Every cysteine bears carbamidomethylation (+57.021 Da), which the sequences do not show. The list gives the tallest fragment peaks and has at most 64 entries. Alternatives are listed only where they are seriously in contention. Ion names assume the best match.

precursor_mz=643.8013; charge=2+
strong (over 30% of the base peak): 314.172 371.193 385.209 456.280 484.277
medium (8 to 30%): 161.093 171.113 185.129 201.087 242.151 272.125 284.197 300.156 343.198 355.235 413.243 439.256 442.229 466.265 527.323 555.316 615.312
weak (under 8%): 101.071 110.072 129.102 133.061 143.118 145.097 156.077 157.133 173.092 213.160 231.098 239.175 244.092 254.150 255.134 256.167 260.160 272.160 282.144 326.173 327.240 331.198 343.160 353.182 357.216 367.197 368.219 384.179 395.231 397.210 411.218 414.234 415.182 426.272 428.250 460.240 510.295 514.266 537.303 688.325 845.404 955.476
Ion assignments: -
Likeliest peptide: none found
Neutral mass: 1285.588 Da

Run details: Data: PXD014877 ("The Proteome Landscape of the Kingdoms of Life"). Sample conditions: organism: Gallus gallus; fraction: high-pH fraction 7. The digest was prepared with trypsin. MS instrument: Q Exactive | fragmentation: HCD.